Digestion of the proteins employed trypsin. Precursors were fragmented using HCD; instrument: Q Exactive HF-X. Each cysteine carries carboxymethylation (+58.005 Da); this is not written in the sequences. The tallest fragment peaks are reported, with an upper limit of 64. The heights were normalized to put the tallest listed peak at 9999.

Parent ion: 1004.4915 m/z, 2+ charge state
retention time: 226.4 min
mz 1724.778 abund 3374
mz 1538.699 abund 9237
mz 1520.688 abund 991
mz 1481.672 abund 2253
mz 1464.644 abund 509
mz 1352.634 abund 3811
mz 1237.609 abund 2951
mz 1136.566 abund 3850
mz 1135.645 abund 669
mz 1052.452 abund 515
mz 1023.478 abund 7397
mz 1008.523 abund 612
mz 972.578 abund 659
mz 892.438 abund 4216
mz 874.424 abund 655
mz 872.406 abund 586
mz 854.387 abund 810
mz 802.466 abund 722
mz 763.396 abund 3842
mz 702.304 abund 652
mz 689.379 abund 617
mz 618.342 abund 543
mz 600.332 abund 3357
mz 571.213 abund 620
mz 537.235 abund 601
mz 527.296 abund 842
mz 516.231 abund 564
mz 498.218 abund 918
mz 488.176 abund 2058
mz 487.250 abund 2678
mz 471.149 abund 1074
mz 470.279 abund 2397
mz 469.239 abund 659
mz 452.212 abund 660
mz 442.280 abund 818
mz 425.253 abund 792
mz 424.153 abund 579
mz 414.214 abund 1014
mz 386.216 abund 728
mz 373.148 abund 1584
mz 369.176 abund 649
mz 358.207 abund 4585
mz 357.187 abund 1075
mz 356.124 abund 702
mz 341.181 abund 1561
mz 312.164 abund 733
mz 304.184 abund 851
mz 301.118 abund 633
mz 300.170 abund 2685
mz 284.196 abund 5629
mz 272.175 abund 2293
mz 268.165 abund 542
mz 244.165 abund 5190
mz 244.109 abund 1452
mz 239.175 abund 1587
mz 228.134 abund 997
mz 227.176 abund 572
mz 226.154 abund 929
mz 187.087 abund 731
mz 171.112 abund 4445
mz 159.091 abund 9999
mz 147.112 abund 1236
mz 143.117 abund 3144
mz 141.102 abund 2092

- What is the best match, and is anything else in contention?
  GIIWGEDTLMEYLENPK (prob. 0.99)

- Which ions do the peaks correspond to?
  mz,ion
159.091,imm. W
1538.699,y13
1023.478,y8
284.196,b3
244.165,y2
358.207,y3
171.112,b2
892.438,y7
1136.566,y9
763.396,y6
1352.634,y11
1724.778,y14
600.332,y5
143.117,a2
1237.609,y10
300.170,internal IW
487.250,y4
470.279,b4
272.175,internal IW-CO
1481.672,y12
488.176,internal WGED
373.148,internal WGE
341.181,y3-NH3
244.109,internal WG
147.112,y1
1520.688,y13-H2O
226.154,y2-H2O
527.296,b5
442.280,a4
469.239,y4-H2O
874.424,y7-H2O
537.235,internal LMEY
872.406,b8
424.153,internal MEY
227.176,internal II
1464.644,y12-NH3

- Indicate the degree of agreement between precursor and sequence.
  The theoretical m/z is 1004.4902, which gives an error of +1.3 ppm.

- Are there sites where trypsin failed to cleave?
  It has none.